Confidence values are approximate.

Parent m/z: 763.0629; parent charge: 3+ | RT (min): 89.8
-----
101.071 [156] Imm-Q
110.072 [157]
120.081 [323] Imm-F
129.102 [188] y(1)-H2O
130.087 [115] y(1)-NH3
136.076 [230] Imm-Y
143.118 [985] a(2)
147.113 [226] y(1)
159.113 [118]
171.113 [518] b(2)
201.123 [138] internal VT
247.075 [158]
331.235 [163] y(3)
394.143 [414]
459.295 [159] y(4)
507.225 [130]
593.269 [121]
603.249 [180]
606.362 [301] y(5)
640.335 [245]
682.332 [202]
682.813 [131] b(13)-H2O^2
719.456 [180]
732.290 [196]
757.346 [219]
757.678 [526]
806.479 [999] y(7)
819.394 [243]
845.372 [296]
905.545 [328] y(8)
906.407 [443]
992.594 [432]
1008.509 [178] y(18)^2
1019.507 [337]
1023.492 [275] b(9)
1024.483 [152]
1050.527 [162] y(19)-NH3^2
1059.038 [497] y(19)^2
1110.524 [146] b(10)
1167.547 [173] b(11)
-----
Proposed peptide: AVTGYRDPYSGQSVSLFQALK
Confidence in the match: firm, 99%
Modifications: none | Molecular formula: C103H159N27O32 | Calculated monoisotopic mass: 2286.1644 Da | Mass error: +1.1 ppm | Protein: Plectin (Plec, Q9QXS1) | Residues: 3245-3265 | Precursor neutral mass: 2286.167 Da | Order not fixed by the main ion series: A1-V2, G4-Y9, Q12-S13, S15-L16, A19-L20
Apparently also in the isolation window: MDFILSHALYC[Carbamidomethyl]R (2+), giving b(2) 247.075, b(3) 394.143, b(4) 507.225, y(5) 682.332, y(6) 819.394, y(8) 1019.507

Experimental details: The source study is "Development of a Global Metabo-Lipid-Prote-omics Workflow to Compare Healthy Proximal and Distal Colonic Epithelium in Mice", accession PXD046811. The sample was taken from Mus musculus. Experimental condition: genotype: wild type; health: healthy. Proteolysis: trypsin. Acquisition: HCD on Q Exactive HF-X.